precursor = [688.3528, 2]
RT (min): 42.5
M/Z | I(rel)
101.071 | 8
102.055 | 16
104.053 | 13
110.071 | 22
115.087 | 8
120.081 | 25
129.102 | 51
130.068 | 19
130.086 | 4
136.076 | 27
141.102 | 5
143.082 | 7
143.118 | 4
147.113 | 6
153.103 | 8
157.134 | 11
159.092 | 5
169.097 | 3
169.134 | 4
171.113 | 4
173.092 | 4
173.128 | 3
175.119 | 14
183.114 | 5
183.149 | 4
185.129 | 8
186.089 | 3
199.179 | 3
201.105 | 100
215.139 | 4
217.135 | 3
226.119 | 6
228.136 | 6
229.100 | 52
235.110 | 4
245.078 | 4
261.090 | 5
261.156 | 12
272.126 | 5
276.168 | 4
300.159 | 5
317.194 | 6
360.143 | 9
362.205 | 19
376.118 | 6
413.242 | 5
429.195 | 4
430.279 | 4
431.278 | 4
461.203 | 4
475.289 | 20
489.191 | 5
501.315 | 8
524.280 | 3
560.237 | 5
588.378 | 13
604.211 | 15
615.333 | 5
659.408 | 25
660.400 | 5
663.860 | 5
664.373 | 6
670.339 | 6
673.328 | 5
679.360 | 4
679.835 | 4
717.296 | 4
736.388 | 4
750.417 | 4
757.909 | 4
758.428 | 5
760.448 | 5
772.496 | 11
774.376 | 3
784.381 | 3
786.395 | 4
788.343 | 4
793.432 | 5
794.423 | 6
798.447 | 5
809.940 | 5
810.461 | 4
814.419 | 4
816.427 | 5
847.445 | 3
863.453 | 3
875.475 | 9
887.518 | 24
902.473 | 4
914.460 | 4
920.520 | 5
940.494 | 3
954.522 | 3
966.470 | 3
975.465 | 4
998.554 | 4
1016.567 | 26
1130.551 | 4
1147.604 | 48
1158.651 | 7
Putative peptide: [Delta:H(2)C(2)]-AMMEDIAILTGGK - 0.85; something unlisted - 0.15
Modified residues: an acetaldehyde adduct on the N-terminus | Monoisotopic mass: 1374.6887 Da | Matched intensity: 57% | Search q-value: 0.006 | Protein: Chaperonin GroEL (groEL, B2UKV8) | Position in protein: 286-298 | Protein's organism: Akkermansia muciniphila | Neutral mass: 1374.691 Da
Assignments: 102.06 is Imm-E, 104.05 is Imm-M, 129.10 is y1-H2O, 130.09 is y1-NH3, 147.11 is y1, 157.13 is internal IA-CO, 185.13 is internal IA, 201.11 is a2, 215.14 is internal LT, 229.10 is b2, 245.08 is internal ED, 261.09 is internal ME, 261.16 is y3, 300.16 is internal DIA, 360.14 is b3, 362.21 is y4, 376.12 is internal MED, 413.24 is internal DIAI, 475.29 is y5, 489.19 is b4, 588.38 is y6, 604.21 is b5, 659.41 is y7, 679.84 is prec-NH3^2+, 717.30 is b6, 772.50 is y8, 788.34 is b7, 887.52 is y9, 998.55 is y10-H2O, 1016.57 is y10, 1147.60 is y11

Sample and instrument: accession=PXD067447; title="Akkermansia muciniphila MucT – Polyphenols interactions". The material is from Akkermansia muciniphila ATCC BAA-835. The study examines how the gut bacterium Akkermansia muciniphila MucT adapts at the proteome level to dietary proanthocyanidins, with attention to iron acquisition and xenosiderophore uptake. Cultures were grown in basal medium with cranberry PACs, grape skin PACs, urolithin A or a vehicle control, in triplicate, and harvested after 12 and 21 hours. Proteolytic enzyme: trypsin. How were the spectra acquired? On Orbitrap Exploris 480, using HCD.